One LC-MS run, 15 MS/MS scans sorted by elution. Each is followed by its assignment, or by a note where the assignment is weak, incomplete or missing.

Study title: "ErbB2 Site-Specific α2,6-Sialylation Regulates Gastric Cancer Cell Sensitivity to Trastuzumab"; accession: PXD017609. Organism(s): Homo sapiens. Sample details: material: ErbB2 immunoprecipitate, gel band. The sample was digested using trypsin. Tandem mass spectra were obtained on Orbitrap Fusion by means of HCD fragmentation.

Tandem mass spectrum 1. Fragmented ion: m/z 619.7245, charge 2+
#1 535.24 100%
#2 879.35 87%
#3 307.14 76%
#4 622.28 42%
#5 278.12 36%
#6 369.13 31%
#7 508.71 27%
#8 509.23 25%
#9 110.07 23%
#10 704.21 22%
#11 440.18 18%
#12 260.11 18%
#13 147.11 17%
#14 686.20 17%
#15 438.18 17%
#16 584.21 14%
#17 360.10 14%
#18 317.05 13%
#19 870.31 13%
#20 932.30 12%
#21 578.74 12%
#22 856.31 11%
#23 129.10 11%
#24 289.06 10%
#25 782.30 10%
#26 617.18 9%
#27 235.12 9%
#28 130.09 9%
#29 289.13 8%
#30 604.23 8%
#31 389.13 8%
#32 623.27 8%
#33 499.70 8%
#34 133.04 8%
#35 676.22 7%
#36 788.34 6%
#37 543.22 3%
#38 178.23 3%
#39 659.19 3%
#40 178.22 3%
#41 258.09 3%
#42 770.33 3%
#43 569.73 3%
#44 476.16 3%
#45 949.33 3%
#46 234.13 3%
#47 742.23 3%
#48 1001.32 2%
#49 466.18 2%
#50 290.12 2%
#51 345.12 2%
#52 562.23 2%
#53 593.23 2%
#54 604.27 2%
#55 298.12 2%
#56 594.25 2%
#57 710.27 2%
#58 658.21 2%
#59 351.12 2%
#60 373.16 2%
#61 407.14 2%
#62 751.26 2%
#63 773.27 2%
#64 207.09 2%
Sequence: AC(cam)HPC(triox)SPMC(cam)K (prob. 90%)
Peak assignments: 535.24 y(4), 307.14 y(2), 369.13 b(3), 110.07 imm. H, 704.21 b(6), 147.11 y(1), 686.20 b(6)-H2O, 438.18 y(3), 584.21 y(9)^2, 870.31 y(7), 932.30 b(8), 129.10 y(1)-H2O, 617.18 b(5), 235.12 int. HP, 130.09 y(1)-NH3, 289.13 y(2)-H2O, 389.13 int. PMC(cam), 133.04 imm. C(cam), 676.22 a(6), 476.16 int. SPMC(cam), 466.18 b(4), 290.12 y(2)-NH3, 351.12 b(3)-H2O, 773.27 y(6)

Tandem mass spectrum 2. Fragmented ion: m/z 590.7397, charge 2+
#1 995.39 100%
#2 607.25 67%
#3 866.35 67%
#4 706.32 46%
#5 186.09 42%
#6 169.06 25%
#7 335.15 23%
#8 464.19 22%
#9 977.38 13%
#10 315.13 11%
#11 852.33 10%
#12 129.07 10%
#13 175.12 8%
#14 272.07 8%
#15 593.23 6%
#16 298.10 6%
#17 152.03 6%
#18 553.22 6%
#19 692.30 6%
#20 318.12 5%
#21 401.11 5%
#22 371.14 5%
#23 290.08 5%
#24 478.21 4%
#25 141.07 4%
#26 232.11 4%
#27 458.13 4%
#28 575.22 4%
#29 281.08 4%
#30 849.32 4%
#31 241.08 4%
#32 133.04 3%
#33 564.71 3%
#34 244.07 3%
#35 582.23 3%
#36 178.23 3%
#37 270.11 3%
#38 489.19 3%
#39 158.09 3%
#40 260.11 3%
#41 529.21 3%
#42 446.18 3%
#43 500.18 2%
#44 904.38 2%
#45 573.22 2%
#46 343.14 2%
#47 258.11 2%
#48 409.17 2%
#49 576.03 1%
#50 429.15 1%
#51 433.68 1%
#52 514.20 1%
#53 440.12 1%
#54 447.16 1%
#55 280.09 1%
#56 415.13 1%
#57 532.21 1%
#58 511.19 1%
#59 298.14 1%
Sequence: GQEC(cam)VE(me)EC(cam)R (prob. 85%)
Peak assignments: 995.39 y(7), 607.25 y(4), 866.35 y(6), 706.32 y(5), 186.09 b(2), 169.06 b(2)-NH3, 335.15 y(2), 464.19 y(3), 977.38 y(7)-H2O, 315.13 b(3), 175.12 y(1), 272.07 int. EC(cam)-H2O, 298.10 b(3)-NH3, 553.22 y(8)-H2O^2, 318.12 y(2)-NH3, 290.08 int. EC(cam), 232.11 int. C(cam)V-CO, 458.13 b(4)-NH3, 849.32 y(6)-NH3, 133.04 imm. C(cam), 582.23 precursor-NH3^2, 489.19 y(7)-H2O^2, 158.09 a(2), 260.11 int. C(cam)V, 446.18 y(3)-H2O, 258.11 int. QE, 433.68 y(6)^2, 447.16 y(3)-NH3, 532.21 int. EC(cam)VE(me)

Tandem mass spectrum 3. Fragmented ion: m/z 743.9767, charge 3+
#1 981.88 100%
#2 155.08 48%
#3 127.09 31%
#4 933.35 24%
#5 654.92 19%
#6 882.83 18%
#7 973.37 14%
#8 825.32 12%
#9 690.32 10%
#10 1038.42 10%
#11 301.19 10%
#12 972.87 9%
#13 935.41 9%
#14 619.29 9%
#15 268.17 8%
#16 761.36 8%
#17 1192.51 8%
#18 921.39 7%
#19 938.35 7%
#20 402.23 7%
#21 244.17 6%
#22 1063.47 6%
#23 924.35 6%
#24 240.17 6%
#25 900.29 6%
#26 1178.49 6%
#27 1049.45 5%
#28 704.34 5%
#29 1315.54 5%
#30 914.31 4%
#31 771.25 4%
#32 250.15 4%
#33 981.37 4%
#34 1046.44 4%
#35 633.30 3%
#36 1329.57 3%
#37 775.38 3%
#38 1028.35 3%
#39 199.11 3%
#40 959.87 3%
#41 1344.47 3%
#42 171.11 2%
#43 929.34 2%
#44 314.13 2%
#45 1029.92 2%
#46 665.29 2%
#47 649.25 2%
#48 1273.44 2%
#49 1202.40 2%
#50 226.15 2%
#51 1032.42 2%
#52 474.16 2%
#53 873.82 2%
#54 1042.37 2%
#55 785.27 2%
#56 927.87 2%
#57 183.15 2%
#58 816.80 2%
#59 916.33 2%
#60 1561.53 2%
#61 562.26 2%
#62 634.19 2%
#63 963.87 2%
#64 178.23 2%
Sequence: GPLPTDC(pam)C(cam)HEQC(cam)AAGC(cam)TGPK (prob. 90%)
Peak assignments: 981.88 y(17)^2, 155.08 b(2), 127.09 a(2), 933.35 y(16)^2, 654.92 y(17)^3, 882.83 y(15)^2, 973.37 y(17)-NH3^2, 825.32 y(14)^2, 690.32 y(7), 1038.42 y(18)^2, 301.19 y(3), 972.87 y(17)-H2O^2, 619.29 y(6), 268.17 b(3), 761.36 y(8), 921.39 y(9), 402.23 y(4), 244.17 y(2), 924.35 y(16)-H2O^2, 240.17 a(3), 1178.49 y(11), 1049.45 y(10), 1315.54 y(12), 250.15 b(3)-H2O, 199.11 int. PT, 171.11 int. PT-CO, 314.13 int. PTD, 1029.92 y(18)-NH3^2, 226.15 y(2)-H2O, 1032.42 y(10)-NH3, 873.82 y(15)-H2O^2, 785.27 int. PTDC(pam)C(cam)H, 816.80 y(14)-NH3^2, 562.26 y(5)

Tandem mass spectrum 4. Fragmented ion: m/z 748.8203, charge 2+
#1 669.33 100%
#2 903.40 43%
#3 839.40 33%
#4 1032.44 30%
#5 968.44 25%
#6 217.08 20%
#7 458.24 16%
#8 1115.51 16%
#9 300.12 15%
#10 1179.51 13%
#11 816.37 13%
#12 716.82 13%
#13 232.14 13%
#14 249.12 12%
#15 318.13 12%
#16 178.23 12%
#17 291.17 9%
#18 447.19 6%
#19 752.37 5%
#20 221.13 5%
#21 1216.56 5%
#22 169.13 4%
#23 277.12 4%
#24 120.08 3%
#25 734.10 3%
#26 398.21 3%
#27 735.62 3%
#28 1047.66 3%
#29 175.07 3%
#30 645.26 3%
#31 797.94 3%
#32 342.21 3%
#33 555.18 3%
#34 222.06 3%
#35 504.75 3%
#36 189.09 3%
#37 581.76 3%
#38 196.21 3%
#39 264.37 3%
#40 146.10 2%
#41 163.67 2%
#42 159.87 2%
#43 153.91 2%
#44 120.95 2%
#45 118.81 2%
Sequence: TDTFESM(ox)PNPEGR (prob. 99%)
Peak assignments: 669.33 y(6), 903.40 y(8), 839.40 y(8)-CH4SO, 1032.44 y(9), 968.44 y(9)-CH4SO, 217.08 b(2), 458.24 y(4), 1115.51 y(10)-CH4SO, 300.12 b(3)-H2O, 1179.51 y(10), 816.37 y(7), 716.82 precursor-CH4SO^2, 232.14 y(2), 249.12 int. TF, 318.13 b(3), 447.19 b(4)-H2O, 752.37 y(7)-CH4SO, 221.13 int. TF-CO, 1216.56 y(11)-CH4SO, 277.12 int. FE, 120.08 imm. F, 189.09 a(2)

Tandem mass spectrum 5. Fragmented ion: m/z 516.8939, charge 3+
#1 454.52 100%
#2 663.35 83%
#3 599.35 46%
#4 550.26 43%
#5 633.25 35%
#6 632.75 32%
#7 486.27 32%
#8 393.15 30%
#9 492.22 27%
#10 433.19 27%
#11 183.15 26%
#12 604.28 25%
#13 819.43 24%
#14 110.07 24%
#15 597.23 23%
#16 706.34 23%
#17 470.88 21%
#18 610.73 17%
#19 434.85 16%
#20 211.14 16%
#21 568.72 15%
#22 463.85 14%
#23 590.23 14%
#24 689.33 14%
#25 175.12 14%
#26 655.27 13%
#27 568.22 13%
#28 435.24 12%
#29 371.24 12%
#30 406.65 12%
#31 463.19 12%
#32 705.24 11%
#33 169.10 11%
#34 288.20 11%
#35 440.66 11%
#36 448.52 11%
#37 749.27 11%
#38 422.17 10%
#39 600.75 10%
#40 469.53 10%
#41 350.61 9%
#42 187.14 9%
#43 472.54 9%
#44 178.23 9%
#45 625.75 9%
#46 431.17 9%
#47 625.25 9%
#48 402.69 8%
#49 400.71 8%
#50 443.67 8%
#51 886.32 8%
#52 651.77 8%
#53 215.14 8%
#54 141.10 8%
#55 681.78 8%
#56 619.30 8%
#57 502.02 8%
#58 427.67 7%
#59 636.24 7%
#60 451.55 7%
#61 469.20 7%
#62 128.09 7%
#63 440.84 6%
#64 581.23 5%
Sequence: LPASPETHLDM(ox)LR with an iron(III) ion in place of three protons (+52.911 Da); the site is not settled (prob. 90%)
Peak assignments: 663.35 y(5), 599.35 y(5)-CH4SO, 550.26 y(4), 486.27 y(4)-CH4SO, 183.15 a(2), 110.07 imm. H, 211.14 b(2), 175.12 y(1), 435.24 y(3), 371.24 y(3)-CH4SO, 288.20 y(2), 749.27 b(7), 625.75 y(10)-H2O^2 13C, 625.25 y(10)-H2O^2, 400.71 y(6)^2, 443.67 b(8)^2, 886.32 b(8)

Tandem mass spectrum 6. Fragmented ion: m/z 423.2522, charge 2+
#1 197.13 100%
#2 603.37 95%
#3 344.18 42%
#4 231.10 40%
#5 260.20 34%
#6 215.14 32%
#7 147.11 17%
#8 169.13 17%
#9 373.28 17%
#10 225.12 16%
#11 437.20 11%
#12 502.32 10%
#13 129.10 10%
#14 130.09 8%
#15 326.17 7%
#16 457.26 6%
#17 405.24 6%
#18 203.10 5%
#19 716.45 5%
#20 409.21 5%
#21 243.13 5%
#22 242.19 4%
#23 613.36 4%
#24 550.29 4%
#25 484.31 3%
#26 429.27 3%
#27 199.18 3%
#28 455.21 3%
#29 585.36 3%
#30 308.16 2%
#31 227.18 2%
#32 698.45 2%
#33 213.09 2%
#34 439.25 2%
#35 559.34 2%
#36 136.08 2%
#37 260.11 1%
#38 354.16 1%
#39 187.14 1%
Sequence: (ac)-SLTEILK (prob. 90%)
Peak assignments: 603.37 y(5), 344.18 b(3), 231.10 int. TE, 260.20 y(2), 215.14 a(2), 147.11 y(1), 373.28 y(3), 225.12 b(2)-H2O, 502.32 y(4), 129.10 y(1)-H2O, 130.09 y(1)-NH3, 326.17 b(3)-H2O, 457.26 int. LTEI, 203.10 int. TE-CO, 716.45 y(6), 243.13 b(2), 242.19 y(2)-H2O, 484.31 y(4)-H2O, 199.18 int. IL-CO, 455.21 b(4)-H2O, 585.36 y(5)-H2O, 227.18 int. IL, 698.45 y(6)-H2O, 213.09 int. TE-H2O

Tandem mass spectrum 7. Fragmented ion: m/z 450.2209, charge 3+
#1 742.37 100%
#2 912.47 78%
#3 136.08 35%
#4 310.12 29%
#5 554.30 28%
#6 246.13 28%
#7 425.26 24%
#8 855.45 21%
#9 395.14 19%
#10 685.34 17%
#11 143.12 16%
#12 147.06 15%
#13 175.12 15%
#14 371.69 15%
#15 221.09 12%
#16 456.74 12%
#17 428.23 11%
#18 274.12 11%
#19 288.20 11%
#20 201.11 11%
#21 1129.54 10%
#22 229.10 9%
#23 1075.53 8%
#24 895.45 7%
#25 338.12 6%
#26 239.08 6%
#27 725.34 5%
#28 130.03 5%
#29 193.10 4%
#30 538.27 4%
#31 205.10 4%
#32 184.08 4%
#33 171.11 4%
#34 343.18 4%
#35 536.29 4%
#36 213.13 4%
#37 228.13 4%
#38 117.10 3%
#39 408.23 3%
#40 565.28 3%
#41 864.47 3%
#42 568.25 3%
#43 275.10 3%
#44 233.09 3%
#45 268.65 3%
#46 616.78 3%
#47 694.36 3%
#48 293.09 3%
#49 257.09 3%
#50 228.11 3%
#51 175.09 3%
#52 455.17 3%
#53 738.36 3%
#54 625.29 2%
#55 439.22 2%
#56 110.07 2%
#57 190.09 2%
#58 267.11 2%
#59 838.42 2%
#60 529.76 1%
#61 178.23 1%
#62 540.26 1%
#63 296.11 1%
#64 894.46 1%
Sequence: VC(pam)YGLGMEHLR (prob. 70%)
Peak assignments: 742.37 y(6), 912.47 y(8), 136.08 imm. Y, 310.12 int. C(pam)Y-CO, 554.30 y(4), 246.13 a(2), 425.26 y(3), 855.45 y(7), 395.14 int. C(pam)YG, 685.34 y(5), 143.12 int. GL-CO, 175.12 y(1), 371.69 y(6)^2, 221.09 int. YG, 456.74 y(8)^2, 428.23 y(7)^2, 274.12 b(2), 288.20 y(2), 1075.53 y(9), 895.45 y(8)-NH3, 338.12 int. C(pam)Y, 725.34 y(6)-NH3, 193.10 int. YG-CO, 538.27 y(9)^2, 171.11 int. GL, 343.18 y(5)^2, 536.29 y(4)-H2O, 213.13 y(3)^2, 228.13 int. GLG, 408.23 y(3)-NH3, 268.65 y(4)-H2O^2, 616.78 y(10)-NH3^2, 455.17 int. GMEH, 110.07 imm. H, 267.11 int. EH, 838.42 y(7)-NH3, 529.76 y(9)-NH3^2, 894.46 y(8)-H2O

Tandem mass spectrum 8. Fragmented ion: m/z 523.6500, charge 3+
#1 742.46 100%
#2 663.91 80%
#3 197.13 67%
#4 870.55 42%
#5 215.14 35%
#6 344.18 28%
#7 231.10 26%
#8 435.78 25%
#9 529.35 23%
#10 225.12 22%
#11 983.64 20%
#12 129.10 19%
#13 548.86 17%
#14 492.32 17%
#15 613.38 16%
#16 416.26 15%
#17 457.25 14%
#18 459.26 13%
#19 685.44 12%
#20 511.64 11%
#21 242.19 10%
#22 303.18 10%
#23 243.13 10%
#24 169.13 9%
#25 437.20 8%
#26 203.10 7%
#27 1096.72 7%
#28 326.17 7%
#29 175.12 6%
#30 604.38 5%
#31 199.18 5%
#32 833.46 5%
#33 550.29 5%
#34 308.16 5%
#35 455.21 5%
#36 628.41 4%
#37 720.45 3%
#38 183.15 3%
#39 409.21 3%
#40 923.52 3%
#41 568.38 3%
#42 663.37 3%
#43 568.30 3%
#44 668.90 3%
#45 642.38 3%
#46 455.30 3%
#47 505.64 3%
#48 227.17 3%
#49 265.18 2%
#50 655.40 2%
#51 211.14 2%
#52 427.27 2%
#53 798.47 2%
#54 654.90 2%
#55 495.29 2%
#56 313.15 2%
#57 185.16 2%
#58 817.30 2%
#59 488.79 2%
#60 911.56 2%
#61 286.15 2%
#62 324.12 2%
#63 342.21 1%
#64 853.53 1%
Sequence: (ac)-SLTEILKGGVLIQR (prob. 85%)
Peak assignments: 742.46 y(7), 663.91 y(12)^2, 870.55 y(8), 215.14 a(2), 344.18 b(3), 231.10 int. TE, 435.78 y(8)^2, 529.35 y(4), 225.12 b(2)-H2O, 983.64 y(9), 548.86 y(10)^2, 492.32 y(9)^2, 613.38 y(11)^2, 416.26 y(3), 685.44 y(6), 242.19 int. LK, 303.18 y(2), 243.13 b(2), 203.10 int. TE-CO, 1096.72 y(10), 326.17 b(3)-H2O, 175.12 y(1), 604.38 y(11)-H2O^2, 199.18 int. IL-CO, 455.21 b(4)-H2O, 628.41 y(5), 720.45 y(13)^2, 923.52 b(9)-H2O, 568.30 b(5)-H2O, 227.17 int. IL, 265.18 y(4)^2, 655.40 y(12)-NH3^2, 427.27 y(8)-NH3^2, 654.90 y(12)-H2O^2, 286.15 y(2)-NH3, 342.21 int. KGGV, 853.53 y(8)-NH3

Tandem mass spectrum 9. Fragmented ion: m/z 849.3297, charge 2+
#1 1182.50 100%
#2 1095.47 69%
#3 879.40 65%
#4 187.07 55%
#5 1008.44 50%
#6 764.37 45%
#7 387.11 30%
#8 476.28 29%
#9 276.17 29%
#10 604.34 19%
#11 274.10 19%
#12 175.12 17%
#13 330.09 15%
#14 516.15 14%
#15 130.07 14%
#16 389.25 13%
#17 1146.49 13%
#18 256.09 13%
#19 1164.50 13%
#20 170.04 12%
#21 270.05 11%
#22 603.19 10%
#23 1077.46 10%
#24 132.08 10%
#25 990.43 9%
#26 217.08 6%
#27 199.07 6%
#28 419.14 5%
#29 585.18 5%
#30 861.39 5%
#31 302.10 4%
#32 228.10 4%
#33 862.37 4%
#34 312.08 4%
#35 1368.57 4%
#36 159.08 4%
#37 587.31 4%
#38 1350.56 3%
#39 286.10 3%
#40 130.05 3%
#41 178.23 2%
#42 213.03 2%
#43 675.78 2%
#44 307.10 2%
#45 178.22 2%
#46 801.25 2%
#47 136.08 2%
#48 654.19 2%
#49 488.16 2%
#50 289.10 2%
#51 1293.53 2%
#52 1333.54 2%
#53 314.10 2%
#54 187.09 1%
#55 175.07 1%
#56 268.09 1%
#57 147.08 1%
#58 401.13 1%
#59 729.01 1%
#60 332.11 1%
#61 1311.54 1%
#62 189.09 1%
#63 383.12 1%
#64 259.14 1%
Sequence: C(pyrocam)WGESSEDC(cam)QSLTR (prob. 75%)
Peak assignments: 1182.50 y(10), 1095.47 y(9), 879.40 y(7), 187.07 int. GE, 1008.44 y(8), 764.37 y(6), 387.11 b(3), 476.28 y(4), 276.17 y(2), 604.34 y(5), 274.10 int. GES, 175.12 y(1), 330.09 b(2), 516.15 b(4), 389.25 y(3), 256.09 int. GES-H2O, 1164.50 y(10)-H2O, 603.19 b(5), 1077.46 y(9)-H2O, 990.43 y(8)-H2O, 217.08 int. ES, 199.07 int. ES-H2O, 419.14 int. SSED, 585.18 b(5)-H2O, 861.39 y(7)-H2O, 302.10 a(2), 862.37 y(7)-NH3, 312.08 b(2)-H2O, 1368.57 y(12), 159.08 int. GE-CO, 587.31 y(5)-NH3, 1350.56 y(12)-H2O, 675.78 y(12)-H2O^2, 801.25 b(7)-H2O, 488.16 a(4), 289.10 int. C(cam)Q, 1293.53 y(11)-H2O, 314.10 int. SED-H2O, 175.07 int. SS, 147.08 int. SS-CO, 332.11 int. SED, 1311.54 y(11), 189.09 int. ES-CO, 259.14 y(2)-NH3

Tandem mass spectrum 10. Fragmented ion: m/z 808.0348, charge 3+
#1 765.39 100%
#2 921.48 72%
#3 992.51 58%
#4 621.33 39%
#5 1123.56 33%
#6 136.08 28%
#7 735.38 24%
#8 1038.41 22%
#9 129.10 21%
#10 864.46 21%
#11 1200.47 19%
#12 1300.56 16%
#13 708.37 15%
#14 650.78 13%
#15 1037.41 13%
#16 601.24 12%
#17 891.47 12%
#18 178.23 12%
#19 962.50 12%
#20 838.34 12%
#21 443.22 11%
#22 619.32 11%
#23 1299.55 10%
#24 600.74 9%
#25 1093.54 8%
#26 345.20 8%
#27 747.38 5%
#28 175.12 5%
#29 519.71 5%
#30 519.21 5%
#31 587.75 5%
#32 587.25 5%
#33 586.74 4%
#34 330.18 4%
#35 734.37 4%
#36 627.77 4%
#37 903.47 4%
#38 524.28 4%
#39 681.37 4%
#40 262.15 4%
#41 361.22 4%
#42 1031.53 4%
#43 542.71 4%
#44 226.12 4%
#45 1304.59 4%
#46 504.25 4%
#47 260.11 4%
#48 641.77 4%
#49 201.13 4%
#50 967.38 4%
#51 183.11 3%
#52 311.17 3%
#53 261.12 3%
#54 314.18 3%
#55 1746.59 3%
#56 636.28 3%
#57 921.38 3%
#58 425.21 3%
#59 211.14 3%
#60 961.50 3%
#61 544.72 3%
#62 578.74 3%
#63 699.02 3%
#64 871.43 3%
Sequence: ANKEILDEAYVMAGVGSPYVSR with an iron(III) ion in place of three protons (+52.911 Da) (unlocalised) (prob. 90%)
Peak assignments: 765.39 y(7), 921.48 y(9), 992.51 y(10), 621.33 y(5), 1123.56 y(11), 136.08 imm. Y, 864.46 y(8), 1200.47 b(10), 708.37 y(6), 1037.41 b(9), 601.24 b(10)^2 13C, 443.22 b(4), 1299.55 b(11), 600.74 b(10)^2, 747.38 y(7)-H2O, 175.12 y(1), 519.71 b(9)^2 13C, 519.21 b(9)^2, 903.47 y(9)-H2O, 524.28 y(4), 262.15 y(2), 361.22 y(3), 260.11 int. MAG, 311.17 y(5)^2, 261.12 int. PY, 314.18 b(3), 425.21 b(4)-H2O

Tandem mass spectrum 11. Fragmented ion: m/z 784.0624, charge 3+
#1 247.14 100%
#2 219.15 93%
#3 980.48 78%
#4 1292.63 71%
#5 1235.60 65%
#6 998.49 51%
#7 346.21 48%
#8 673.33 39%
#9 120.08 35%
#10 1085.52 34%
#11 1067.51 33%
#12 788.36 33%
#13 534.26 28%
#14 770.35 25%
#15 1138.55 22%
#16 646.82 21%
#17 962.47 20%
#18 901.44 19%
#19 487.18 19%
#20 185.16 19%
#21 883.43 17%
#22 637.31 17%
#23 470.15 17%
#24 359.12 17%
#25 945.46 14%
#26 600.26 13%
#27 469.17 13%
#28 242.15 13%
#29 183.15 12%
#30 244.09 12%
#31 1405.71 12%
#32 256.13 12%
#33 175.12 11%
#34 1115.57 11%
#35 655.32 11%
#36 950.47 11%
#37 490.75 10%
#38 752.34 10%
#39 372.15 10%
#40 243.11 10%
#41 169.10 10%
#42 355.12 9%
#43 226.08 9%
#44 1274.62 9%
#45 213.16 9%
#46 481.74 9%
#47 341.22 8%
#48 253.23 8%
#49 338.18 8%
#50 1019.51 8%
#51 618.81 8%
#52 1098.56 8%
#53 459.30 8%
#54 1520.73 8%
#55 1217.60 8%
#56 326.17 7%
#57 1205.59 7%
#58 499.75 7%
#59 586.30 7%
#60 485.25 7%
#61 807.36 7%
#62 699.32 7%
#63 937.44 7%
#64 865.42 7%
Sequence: none found

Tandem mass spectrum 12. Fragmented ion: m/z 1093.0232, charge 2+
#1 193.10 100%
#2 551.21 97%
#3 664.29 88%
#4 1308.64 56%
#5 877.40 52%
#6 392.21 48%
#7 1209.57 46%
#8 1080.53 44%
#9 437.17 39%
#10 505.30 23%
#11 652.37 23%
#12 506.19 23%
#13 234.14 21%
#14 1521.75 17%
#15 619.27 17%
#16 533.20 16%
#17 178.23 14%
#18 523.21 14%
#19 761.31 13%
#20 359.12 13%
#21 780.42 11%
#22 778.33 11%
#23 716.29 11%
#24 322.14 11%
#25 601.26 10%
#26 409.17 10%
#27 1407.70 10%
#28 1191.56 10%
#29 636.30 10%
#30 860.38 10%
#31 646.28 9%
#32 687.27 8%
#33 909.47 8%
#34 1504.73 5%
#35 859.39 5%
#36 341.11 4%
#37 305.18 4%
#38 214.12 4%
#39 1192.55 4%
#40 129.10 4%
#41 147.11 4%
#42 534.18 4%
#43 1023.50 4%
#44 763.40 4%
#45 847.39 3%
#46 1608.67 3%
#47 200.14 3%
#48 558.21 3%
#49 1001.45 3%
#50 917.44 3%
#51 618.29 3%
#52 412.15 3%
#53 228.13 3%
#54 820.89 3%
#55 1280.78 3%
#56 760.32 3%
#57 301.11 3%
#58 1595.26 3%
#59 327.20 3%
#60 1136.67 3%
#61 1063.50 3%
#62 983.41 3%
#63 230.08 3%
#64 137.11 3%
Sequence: LGEDNINVVEGNEQFISASK with a sodium ion in place of a proton (+21.982 Da); the site is not settled (prob. 90%)
Peak assignments: 551.21 b(5), 664.29 b(6), 1308.64 y(12), 877.40 b(8), 392.21 y(4), 1209.57 y(11), 1080.53 y(10), 437.17 b(4), 505.30 y(5), 652.37 y(6), 234.14 y(2), 1521.75 y(14), 533.20 b(5)-H2O, 523.21 a(5), 761.31 b(7)-NH3, 780.42 y(7), 778.33 b(7), 322.14 b(3), 409.17 a(4), 1407.70 y(13), 1191.56 y(11)-H2O, 636.30 a(6), 860.38 b(8)-NH3, 646.28 b(6)-H2O, 909.47 y(8), 1504.73 y(14)-NH3, 859.39 b(8)-H2O, 305.18 y(3), 214.12 int. NV, 1192.55 y(11)-NH3, 129.10 y(1)-H2O, 147.11 y(1), 534.18 b(5)-NH3, 1023.50 y(9), 763.40 y(7)-NH3, 200.14 int. NI-CO, 228.13 int. NI, 760.32 b(7)-H2O, 301.11 int. EGN, 327.20 int. INV, 1063.50 y(10)-NH3, 230.08 int. DN

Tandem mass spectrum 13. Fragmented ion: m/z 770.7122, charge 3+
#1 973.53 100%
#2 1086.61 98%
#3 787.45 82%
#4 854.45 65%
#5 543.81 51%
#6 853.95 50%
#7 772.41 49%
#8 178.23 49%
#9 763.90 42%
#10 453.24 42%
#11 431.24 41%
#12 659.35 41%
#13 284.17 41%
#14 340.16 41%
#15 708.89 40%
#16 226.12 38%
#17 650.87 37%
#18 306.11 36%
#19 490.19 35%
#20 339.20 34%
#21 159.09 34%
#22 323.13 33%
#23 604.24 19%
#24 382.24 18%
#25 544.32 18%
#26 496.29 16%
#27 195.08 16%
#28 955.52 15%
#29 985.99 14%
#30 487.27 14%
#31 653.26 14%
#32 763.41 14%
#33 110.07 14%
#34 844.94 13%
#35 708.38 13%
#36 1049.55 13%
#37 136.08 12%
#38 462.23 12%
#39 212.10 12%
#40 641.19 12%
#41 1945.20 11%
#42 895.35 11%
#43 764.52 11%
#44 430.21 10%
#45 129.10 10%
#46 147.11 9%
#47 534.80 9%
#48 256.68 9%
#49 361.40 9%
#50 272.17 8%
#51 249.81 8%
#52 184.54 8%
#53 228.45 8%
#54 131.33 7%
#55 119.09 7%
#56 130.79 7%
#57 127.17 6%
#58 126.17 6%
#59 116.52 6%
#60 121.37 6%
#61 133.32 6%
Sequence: NPQLC(triox)YQDTILWKDIFHK (prob. 90%)
Peak assignments: 973.53 y(7), 1086.61 y(8), 787.45 y(6), 854.45 y(13)^2 13C, 543.81 y(8)^2, 853.95 y(13)^2, 772.41 y(12)^2, 763.90 y(12)-NH3^2, 453.24 b(4), 431.24 y(3), 659.35 y(5), 284.17 y(2), 340.16 b(3), 226.12 int. PQ, 650.87 y(10)^2, 490.19 int. PQLC(triox), 339.20 int. PQL, 159.09 imm. W, 323.13 b(3)-NH3, 604.24 b(5), 544.32 y(4), 195.08 b(2)-NH3, 955.52 y(7)-H2O, 985.99 y(15)^2, 487.27 y(7)^2, 653.26 int. PQLC(triox)Y, 763.41 y(12)-H2O^2, 110.07 imm. H, 844.94 y(13)-H2O^2, 708.38 y(11)^2, 136.08 imm. Y, 212.10 b(2), 895.35 b(7), 430.21 int. WKD, 129.10 y(1)-H2O, 147.11 y(1), 534.80 y(8)-H2O^2

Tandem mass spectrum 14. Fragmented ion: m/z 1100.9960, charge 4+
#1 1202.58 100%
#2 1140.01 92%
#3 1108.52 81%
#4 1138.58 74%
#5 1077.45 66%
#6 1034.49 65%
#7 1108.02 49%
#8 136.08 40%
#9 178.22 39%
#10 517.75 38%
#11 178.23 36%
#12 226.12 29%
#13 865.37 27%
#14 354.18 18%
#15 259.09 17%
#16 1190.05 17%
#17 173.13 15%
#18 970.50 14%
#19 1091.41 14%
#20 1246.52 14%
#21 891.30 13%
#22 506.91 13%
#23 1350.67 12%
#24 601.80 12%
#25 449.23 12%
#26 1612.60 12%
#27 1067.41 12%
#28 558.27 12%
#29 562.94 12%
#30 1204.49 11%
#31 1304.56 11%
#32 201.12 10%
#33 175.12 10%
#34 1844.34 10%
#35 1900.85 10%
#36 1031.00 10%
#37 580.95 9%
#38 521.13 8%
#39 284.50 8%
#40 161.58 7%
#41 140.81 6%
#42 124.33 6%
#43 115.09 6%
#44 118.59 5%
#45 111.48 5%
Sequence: SLLEDDDMGDLVDAEEYLVPQQGFFC(cam)PDPAPGAGGM(ox)VHHR (prob. 20%) / SLLEDDDMGDLVDAEEYLVPQQGFFC(cam)PDPAP(ox)GAGGMVHHR (prob. 20%)
Peak assignments (best match): 1202.58 y(12), 1140.01 y(21)^2, 1108.52 y(21)-CH4SO^2 13C, 1138.58 y(12)-CH4SO, 1034.49 y(10), 1108.02 y(21)-CH4SO^2, 136.08 imm. Y, 517.75 y(10)^2, 226.12 int. APG, 354.18 int. PQQ, 173.13 a(2), 970.50 y(10)-CH4SO, 1091.41 b(10), 601.80 y(12)^2, 449.23 y(3), 558.27 b(5), 1204.49 b(11), 201.12 b(2), 175.12 y(1)

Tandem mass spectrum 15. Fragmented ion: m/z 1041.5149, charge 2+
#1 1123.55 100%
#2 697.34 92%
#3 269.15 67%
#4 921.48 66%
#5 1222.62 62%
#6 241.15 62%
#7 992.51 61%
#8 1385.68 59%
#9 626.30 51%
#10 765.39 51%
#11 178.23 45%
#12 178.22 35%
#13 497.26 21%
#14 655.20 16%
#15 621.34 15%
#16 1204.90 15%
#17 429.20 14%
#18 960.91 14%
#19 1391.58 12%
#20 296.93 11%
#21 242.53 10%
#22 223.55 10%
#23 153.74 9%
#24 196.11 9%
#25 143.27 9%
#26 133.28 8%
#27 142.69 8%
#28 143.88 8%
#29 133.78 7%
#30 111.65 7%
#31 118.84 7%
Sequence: (+26)-EILDEAYVMAGVGSPYVSR (prob. 90%)
Peak assignments: 1123.55 y(11), 697.34 b(6), 269.15 b(2), 921.48 y(9), 1222.62 y(12), 241.15 a(2), 992.51 y(10), 1385.68 y(13), 626.30 b(5), 765.39 y(7), 497.26 b(4), 621.34 y(5), 429.20 int. LDEA